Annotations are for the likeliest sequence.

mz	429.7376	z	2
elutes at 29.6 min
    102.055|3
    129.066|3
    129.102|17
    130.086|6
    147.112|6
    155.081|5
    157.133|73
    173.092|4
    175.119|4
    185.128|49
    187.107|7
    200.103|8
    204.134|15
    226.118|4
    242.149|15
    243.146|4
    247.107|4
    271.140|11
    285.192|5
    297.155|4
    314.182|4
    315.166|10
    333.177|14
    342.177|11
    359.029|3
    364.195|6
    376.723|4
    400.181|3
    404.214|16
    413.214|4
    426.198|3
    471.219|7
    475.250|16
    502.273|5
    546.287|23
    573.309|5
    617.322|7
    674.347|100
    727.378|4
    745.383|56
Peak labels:
y1 +K 147.112
y2 +G 204.134
y3 +E 333.177
y4 +A 404.214
y5 +A 475.250
y6 +A 546.287
y7 +A 617.322
y8 +G 674.347
y9 +A 745.383
b2 +IA 185.128
b3 +G 242.149
y1-H2O 129.102
y1-NH3 130.086
y2-NH3 187.107
y3-H2O 315.166
y9-H2O 727.378
a2 157.133
internal-AG 129.066
internal-AGA 200.103
internal-AGAA 271.140
imm E 102.055
Best match: IAGAAAAEGK, 99%
Formula: C36H63N11O13 | Monoisotopic mass: 857.4607 Da | Mass error: -0.0 ppm | Explained intensity: 84% | Bonds covered: 9 of 9 | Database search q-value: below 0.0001 | Observed mass: 857.461 Da | Stretches of unproven order: none

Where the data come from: The sample: material: cell lysate; treatment: vehicle (DMSO); time: 4 h. The enzyme used for digestion was trypsin. Spectra were acquired on Orbitrap Fusion.